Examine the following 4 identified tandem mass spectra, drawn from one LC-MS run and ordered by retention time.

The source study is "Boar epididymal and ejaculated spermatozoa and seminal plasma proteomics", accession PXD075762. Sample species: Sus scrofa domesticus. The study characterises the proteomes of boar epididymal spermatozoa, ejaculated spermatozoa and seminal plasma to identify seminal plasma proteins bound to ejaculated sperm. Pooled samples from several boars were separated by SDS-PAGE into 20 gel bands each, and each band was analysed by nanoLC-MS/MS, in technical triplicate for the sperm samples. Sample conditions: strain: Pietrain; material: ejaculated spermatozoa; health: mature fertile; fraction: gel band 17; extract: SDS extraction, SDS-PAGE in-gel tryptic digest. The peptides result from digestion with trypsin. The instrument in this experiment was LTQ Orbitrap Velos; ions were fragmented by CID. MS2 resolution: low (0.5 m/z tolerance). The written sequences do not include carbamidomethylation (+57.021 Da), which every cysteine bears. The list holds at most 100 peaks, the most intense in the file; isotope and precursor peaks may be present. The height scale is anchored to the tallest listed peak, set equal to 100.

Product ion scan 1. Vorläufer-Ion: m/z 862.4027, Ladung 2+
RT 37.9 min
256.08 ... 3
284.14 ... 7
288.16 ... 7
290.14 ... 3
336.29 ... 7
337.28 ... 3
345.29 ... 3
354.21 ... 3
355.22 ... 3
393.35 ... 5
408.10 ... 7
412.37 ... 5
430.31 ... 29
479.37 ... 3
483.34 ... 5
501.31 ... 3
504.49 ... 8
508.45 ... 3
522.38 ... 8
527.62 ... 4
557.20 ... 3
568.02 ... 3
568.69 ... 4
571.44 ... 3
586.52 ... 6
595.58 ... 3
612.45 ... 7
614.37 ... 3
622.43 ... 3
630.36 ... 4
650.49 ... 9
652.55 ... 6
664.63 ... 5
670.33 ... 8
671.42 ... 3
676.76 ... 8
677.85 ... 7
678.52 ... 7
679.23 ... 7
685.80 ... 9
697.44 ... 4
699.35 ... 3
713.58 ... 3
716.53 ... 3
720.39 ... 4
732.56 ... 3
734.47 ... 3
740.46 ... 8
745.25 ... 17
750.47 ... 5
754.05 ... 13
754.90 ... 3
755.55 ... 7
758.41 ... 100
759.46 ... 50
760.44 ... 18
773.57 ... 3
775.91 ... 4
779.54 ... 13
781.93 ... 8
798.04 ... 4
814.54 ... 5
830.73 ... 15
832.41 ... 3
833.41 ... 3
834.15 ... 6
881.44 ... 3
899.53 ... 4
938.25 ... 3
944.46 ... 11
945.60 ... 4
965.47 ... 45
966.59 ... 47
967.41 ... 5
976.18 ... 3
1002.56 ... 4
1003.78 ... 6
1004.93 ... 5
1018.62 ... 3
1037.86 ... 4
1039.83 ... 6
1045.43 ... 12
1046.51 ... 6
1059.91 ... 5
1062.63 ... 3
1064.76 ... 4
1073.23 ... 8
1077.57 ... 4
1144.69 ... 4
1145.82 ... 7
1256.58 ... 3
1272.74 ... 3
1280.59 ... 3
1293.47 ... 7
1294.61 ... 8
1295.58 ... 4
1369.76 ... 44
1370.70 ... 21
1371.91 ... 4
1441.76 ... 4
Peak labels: 430.31 y(3) +PWK, 501.31 y(4) +A, 758.41 y(6) +PC, 944.46 y(8) +AD, 1045.43 y(9) +T, 1272.74 y(11) +QV, 1369.76 y(12) +P, 685.80 y(12)++, 754.05 y(13)++ +H, 354.21 b(3) +SEH, 779.54 b(7), 965.47 b(9) +AD, 1062.63 b(10) +P, 412.37 y(3)-H2O, 740.46 y(6)-H2O, 832.41 b(8)-H2O, 650.49 a(6), 759.46 y(6) 13C, 945.60 y(8) 13C, 1046.51 y(9) 13C, 1370.70 y(12) 13C
Candidate peptides:
1) SEHPQVTADPCAPWK with an M+1 precursor 99%

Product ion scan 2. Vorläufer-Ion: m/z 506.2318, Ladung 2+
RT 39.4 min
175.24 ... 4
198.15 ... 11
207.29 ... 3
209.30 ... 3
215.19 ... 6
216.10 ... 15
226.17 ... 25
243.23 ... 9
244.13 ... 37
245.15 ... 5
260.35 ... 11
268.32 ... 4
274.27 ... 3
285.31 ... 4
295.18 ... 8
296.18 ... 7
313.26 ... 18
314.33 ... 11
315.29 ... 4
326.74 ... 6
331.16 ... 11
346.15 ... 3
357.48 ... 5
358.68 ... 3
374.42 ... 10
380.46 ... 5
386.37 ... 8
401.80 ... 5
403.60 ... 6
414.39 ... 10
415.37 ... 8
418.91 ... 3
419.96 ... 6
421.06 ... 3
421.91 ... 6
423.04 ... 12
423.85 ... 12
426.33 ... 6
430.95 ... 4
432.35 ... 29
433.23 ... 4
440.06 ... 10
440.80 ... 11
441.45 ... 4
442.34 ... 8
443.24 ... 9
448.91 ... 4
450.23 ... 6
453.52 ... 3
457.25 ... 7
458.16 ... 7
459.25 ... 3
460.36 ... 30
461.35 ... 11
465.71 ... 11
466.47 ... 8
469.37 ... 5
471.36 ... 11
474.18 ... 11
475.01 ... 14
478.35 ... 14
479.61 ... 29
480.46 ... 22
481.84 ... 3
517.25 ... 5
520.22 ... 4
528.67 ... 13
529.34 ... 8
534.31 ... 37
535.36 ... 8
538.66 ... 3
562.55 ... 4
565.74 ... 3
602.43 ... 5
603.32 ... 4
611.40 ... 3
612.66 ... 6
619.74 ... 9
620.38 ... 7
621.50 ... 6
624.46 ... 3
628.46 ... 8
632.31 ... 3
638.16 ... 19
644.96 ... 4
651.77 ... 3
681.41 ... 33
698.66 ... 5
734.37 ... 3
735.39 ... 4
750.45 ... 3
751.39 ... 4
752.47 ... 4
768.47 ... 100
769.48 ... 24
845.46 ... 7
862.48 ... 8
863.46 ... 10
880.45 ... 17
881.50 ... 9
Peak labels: 260.35 y(2) +KI, 374.42 y(3) +N, 534.31 y(4) +C, 681.41 y(5) +F, 768.47 y(6) +S, 244.13 b(2) +N(deam)Q, 331.16 b(3) +S, 478.35 b(4) +F, 638.16 b(5) +C, 880.45 b(7) +NK, 243.23 y(2)-NH3, 750.45 y(6)-H2O, 751.39 y(6)-NH3, 226.17 b(2)-H2O, 313.26 b(3)-H2O, 734.37 b(6)-H2O, 735.39 b(6)-NH3, 862.48 b(7)-H2O, 863.46 b(7)-NH3, 216.10 a(2), 535.36 y(4) 13C, 769.48 y(6) 13C, 881.50 b(7) 13C
Candidate peptides:
1) N(deam)QSFCNKI 85%
2) NQ(deam)SFCNKI 10%
The peaks do not settle the modification site.

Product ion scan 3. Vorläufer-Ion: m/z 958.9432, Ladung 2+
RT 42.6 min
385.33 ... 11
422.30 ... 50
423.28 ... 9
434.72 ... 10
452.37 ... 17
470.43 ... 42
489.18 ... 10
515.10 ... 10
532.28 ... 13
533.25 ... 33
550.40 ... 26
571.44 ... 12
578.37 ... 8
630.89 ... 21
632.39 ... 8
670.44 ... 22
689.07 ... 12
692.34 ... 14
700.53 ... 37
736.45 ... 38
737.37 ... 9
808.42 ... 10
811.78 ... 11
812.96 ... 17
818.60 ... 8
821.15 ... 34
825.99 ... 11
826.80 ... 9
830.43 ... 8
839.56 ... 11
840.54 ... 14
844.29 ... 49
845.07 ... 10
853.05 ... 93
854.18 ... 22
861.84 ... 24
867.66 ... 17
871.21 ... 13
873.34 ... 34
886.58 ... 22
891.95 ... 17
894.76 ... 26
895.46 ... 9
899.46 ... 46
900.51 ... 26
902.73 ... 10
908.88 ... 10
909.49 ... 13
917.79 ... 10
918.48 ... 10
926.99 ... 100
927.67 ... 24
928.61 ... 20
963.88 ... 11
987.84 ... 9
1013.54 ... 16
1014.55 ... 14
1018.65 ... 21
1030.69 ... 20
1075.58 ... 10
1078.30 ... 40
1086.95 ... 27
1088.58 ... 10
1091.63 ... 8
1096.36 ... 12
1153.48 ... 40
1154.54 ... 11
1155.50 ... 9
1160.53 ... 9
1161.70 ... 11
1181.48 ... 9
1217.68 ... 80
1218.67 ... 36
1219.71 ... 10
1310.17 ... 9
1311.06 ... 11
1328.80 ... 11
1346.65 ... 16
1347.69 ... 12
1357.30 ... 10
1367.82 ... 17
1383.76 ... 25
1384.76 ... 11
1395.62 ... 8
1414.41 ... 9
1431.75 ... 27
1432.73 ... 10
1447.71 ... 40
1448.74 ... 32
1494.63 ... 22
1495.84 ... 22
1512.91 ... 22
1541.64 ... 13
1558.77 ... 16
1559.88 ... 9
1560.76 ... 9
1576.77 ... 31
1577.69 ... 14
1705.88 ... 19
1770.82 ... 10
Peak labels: 422.30 y(3) +GW(diox)K, 550.40 y(4) +Q, 736.45 y(5) +W, 899.46 y(6) +Y, 1013.54 y(7) +N, 1160.53 y(8) +M(ox), 1217.68 y(9) +G, 1346.65 y(10) +E, 1447.71 y(11) +T, 1576.77 y(12) +E, 853.05 y(13)++ +K, 902.73 y(14)++ +V, 470.43 b(4), 571.44 b(5) +T, 700.53 b(6) +E, 1018.65 b(9) +GM(ox)N, 1367.82 b(11) +YW, 1770.82 b(14) +QGW(diox), 1558.77 y(12)-H2O, 452.37 b(4)-H2O, 886.58 b(8)-H2O, 423.28 y(3) 13C, 737.37 y(5) 13C, 900.51 y(6) 13C, 1218.67 y(9) 13C, 1347.69 y(10) 13C, 1448.74 y(11) 13C, 1559.88 y(12)-H2O 13C, 1577.69 y(12) 13C
Candidate peptides:
1) IVKETEGM(ox)NYWQGW(diox)K 85%

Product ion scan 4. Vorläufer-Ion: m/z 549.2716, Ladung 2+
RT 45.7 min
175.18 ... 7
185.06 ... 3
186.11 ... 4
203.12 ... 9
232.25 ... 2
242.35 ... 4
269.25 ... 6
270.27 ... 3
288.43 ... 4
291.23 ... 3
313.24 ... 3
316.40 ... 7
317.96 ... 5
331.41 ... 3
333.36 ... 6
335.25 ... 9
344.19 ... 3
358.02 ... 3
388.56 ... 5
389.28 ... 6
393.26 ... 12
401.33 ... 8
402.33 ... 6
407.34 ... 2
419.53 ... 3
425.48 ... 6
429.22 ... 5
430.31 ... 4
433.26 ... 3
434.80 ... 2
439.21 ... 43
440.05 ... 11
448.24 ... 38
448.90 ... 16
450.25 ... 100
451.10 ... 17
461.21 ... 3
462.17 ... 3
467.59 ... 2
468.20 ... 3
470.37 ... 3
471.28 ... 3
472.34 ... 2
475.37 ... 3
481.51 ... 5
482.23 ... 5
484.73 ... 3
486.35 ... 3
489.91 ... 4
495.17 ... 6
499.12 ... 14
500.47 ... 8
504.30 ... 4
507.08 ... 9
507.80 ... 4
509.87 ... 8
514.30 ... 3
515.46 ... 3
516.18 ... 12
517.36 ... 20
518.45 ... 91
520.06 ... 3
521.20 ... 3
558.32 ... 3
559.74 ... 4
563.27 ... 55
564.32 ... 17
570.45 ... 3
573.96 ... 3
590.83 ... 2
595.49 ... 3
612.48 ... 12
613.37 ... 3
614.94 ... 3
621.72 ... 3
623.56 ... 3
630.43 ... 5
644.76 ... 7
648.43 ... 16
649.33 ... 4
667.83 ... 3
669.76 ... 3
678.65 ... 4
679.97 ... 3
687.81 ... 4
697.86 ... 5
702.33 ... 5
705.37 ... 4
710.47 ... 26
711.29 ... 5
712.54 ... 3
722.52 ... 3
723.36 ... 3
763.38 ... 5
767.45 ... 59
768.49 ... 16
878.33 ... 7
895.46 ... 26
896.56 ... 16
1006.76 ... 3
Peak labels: 393.26 y(2) +W(diox)R, 450.25 y(3) +G, 563.27 y(4) +I, 710.47 y(5) +F, 767.45 y(6) +G, 895.46 y(7) +Q, 448.24 y(7)++, 499.12 y(8)++ +T, 203.12 b(2) +TT, 648.43 b(6), 705.37 b(7) +G, 433.26 y(3)-NH3, 185.06 b(2)-H2O, 313.24 b(3)-H2O, 517.36 b(5)-H2O, 630.43 b(6)-H2O, 451.10 y(3) 13C, 564.32 y(4) 13C, 649.33 b(6) 13C, 711.29 y(5) 13C, 768.49 y(6) 13C, 896.56 y(7) 13C
Candidate peptides:
1) TTQGFIGW(diox)R 90%